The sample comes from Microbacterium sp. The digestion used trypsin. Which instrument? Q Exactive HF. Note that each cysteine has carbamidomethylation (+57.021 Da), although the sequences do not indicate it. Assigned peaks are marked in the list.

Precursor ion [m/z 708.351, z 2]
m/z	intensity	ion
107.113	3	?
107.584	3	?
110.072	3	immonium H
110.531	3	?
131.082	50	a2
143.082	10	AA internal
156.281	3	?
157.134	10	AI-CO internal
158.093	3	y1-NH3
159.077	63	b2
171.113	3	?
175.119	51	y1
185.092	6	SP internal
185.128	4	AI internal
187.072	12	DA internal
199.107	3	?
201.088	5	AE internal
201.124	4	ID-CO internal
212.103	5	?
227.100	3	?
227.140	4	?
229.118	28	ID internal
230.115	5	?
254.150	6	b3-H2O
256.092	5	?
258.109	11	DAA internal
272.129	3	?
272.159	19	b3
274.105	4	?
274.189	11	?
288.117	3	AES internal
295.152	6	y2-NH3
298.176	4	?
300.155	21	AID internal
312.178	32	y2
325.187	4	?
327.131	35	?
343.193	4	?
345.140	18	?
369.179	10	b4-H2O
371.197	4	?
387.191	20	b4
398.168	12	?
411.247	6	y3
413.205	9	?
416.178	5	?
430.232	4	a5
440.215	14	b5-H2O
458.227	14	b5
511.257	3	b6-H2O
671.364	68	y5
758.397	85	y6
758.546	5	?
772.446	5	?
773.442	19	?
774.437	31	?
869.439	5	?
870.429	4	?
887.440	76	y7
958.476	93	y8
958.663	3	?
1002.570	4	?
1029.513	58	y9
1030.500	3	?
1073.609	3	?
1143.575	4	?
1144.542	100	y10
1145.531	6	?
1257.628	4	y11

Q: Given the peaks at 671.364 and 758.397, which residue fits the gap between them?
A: Spacing 87.033 -> serine (S), residue mass 87.032.

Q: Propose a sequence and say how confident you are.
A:
- SAIDAAESPYVHR: 0.99

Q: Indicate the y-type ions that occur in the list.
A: y1, y2, y3, y5, y6, y7, y8, y9, y10 and y11.

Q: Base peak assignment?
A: For m/z 1144.542, the assignment is y10: the last 10 residues (DAAESPYVHR), charge 1+.

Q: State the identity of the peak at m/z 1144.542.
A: The peak at m/z 1144.542 is assigned to y10, which represents the last 10 residues (DAAESPYVHR), charge 1+.

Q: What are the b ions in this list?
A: b2, b3, b4 and b5.